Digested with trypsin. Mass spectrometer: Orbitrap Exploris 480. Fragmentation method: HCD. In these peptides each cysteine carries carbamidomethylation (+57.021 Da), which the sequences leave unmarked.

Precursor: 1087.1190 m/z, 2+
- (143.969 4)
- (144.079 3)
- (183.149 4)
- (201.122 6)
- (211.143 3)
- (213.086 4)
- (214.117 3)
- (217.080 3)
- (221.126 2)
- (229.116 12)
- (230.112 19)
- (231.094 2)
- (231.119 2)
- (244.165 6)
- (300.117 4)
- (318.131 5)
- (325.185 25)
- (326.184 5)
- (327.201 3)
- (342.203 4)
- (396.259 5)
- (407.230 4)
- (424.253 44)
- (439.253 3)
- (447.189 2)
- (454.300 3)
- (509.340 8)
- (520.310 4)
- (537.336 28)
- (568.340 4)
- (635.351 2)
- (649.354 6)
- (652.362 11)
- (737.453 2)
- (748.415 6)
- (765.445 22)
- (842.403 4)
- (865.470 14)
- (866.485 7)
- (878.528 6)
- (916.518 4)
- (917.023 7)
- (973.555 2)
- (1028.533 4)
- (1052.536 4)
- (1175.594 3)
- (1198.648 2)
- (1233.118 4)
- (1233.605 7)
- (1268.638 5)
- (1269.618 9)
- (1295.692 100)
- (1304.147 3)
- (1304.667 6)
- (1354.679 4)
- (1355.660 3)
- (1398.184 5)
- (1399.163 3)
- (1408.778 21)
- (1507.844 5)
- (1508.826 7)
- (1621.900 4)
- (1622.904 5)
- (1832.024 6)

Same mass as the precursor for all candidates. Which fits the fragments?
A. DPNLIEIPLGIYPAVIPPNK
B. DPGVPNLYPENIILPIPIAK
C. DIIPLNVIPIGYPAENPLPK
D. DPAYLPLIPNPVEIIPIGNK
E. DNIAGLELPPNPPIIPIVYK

Choice C, DIIPLNVIPIGYPAENPLPK. Matching b and y ions: 2 for A, 1 for B, 17 for C, 2 for D and 0 for E.

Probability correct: 99%
Annotation: [(1295.692, "y12"), (424.253, "internal PLNV"), (537.336, "internal PLNVI"), (325.185, "internal PLN"), (765.445, "b7"), (1408.778, "y13"), (865.470, "y8"), (229.116, "b2"), (917.023, "y17++ 13C"), (748.415, "b7-NH3"), (201.122, "a2"), (1832.024, "y17"), (244.165, "y2"), (878.528, "b8"), (649.354, "b6-NH3"), (1622.904, "y15 13C"), (1507.844, "y14"), (1621.900, "y15"), (1028.533, "y9"), (568.340, "y5"), (183.149, "internal IP-CO"), (342.203, "b3"), (916.518, "y17++"), (327.201, "internal LNV"), (214.117, "internal NV"), (211.143, "internal IP"), (439.253, "b4"), (454.300, "y4"), (1198.648, "y11"), (737.453, "a7")]